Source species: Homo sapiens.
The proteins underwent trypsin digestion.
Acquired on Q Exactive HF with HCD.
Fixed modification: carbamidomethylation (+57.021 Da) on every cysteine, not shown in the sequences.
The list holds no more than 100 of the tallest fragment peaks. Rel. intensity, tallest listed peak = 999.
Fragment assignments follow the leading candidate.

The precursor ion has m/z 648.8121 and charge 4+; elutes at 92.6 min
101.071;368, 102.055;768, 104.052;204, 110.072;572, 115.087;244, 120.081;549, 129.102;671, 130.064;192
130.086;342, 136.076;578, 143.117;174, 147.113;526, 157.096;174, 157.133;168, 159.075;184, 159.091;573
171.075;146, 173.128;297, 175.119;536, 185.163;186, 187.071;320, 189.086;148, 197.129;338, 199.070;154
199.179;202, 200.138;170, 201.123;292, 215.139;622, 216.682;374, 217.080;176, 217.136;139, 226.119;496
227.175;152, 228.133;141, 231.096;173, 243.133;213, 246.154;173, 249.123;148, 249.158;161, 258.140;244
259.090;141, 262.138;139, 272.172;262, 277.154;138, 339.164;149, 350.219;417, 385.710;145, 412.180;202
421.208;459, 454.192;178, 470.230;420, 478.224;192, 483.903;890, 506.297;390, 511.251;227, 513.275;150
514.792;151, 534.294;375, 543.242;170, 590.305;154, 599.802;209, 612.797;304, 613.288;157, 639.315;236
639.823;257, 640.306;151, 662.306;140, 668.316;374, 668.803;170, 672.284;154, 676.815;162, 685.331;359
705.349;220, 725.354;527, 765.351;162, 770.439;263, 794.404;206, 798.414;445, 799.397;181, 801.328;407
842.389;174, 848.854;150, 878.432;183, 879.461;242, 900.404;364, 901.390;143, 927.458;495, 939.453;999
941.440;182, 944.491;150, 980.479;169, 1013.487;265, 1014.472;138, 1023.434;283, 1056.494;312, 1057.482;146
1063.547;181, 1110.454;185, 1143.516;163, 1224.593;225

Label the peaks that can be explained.
147.113  y1 +K
262.138  y2 +D
590.305  y5 +SLQ
705.349  y6 +D
842.389  y7 +H
939.453  y8 +P
470.230  y8(2+)
1224.593  y11 +GEV
612.797  y11(2+)
676.815  y12(2+) +Q
725.354  y13(2+) +P
483.903  y13(3+)
350.219  b3 +VLH
513.275  b4 +Y
685.331  b6 +GD
798.414  b7 +L
927.458  b8 +E
1056.494  b9 +E
1143.516  b10 +S
668.316  b18(3+)
129.102  y1-H2O
130.086  y1-NH3
511.251  y9-NH3(2+)
185.163  a2
412.180  internal PQGE
101.071  imm Q
102.055  imm E
110.072  imm H
136.076  imm Y

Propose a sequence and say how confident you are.
VLHYGDLEESPQGEVPHDSLQDK (prob. 99%)

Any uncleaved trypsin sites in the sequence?
No missed sites.